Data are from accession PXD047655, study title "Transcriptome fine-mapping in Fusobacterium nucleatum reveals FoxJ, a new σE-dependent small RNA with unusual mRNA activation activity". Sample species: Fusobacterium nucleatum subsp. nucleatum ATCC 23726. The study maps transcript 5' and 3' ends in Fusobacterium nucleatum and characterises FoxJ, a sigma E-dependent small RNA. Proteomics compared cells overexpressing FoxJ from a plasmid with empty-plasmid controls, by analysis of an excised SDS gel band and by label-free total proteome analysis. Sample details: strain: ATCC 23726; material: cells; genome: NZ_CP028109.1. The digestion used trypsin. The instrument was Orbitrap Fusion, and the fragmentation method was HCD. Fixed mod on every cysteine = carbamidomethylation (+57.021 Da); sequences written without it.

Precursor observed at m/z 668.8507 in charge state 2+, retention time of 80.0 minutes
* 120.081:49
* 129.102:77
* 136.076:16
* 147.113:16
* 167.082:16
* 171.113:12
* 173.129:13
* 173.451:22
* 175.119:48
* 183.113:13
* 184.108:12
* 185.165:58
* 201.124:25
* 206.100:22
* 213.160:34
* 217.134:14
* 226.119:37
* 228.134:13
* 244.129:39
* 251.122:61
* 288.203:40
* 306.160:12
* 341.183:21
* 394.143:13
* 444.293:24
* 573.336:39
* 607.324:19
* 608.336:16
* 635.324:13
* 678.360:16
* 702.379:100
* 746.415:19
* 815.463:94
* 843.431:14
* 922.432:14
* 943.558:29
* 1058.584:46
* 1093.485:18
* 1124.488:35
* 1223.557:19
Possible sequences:
- MFDKLEEVVAR 99%
Explained intensity: 49%
Backbone bonds with an ion: 7 of 10
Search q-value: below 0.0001
Taxon: Fusobacterium nucleatum
Neutral mass: 1335.687 Da
Order not fixed by the main ion series: M1-F2, V8-A10
Ion assignments: 120.081 imm. F, 171.113 internal VA, 175.119 y1, 244.129 internal DK, 251.122 a2, 394.143 b3, 444.293 y4, 573.336 y5, 607.324 a5, 635.324 b5, 702.379 y6, 815.463 y7, 943.558 y8, 1058.584 y9